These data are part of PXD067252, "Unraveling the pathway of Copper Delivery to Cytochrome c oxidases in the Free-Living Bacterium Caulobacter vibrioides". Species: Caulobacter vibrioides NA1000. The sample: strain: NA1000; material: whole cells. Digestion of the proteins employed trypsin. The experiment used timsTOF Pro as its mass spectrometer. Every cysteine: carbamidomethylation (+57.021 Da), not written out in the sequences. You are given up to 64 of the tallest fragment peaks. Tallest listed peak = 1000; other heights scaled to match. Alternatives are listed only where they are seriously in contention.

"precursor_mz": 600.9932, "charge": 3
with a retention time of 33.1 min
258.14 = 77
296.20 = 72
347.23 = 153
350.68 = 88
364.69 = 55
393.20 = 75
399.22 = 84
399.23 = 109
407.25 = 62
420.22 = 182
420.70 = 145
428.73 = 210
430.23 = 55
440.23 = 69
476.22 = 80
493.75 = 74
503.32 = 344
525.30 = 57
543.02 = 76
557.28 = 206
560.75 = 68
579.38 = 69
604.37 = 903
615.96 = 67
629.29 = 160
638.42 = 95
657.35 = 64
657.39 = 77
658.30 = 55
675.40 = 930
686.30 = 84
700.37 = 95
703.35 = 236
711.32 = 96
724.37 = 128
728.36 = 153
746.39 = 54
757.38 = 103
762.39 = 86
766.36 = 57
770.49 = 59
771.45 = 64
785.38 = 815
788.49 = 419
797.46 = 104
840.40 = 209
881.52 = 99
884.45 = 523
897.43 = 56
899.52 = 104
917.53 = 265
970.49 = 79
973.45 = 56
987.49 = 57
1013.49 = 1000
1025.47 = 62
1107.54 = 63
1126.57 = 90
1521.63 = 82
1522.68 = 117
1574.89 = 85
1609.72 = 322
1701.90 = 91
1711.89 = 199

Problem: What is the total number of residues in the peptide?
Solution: 17 residues.

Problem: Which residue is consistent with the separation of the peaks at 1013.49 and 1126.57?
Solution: Spacing 113.08 -> leucine or isoleucine (L/I), residue mass 113.08.

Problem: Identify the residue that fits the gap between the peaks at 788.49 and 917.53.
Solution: The residue mass of glutamate (E) is 129.04, which matches the gap of 129.04.

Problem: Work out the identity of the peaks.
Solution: 347.23 = y3, 364.69 = b6++, 503.32 = y5, 604.37 = y6, 629.29 = b5, 657.39 = y7-H2O, 675.40 = y7, 700.37 = a6, 728.36 = b6, 757.38 = a7, 770.49 = y8-H2O, 771.45 = y8-NH3, 785.38 = b7, 788.49 = y8, 884.45 = b8, 899.52 = y9-H2O, 917.53 = y9, 1013.49 = b9, 1126.57 = b10, 1701.90 = y16

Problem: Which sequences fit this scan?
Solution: VEDREVGVEIATGVTVK (0.99)